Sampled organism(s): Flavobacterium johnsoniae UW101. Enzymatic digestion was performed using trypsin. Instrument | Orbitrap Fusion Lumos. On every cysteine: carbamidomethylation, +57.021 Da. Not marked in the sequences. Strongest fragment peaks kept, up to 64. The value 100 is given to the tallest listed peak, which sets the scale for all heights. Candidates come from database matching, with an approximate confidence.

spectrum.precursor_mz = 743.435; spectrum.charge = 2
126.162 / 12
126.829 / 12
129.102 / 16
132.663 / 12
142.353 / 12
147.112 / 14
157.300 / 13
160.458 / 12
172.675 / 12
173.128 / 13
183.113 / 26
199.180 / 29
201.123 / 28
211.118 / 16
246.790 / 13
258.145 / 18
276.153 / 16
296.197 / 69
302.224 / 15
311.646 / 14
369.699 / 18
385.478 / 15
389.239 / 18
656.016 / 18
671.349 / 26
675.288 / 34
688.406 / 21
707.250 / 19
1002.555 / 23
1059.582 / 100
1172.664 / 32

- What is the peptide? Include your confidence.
  ISLIGSNLWIIQ(+0.98)K, probability 99%

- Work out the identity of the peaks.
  {"y1-H2O": 129.102, "y1": 147.112, "a2": 173.128, "b2-H2O": 183.113, "b2": 201.123, "y2-H2O": 258.145, "y2": 276.153, "b3-H2O": 296.197, "y3": 389.239, "y5": 688.406, "y8": 1002.555, "y9": 1059.582, "y10": 1172.664}

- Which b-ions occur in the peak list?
  b2.

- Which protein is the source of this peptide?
  SusC-like TonB-dependent receptor (Fjoh_0403, A5FMY7), residues 1032 to 1044.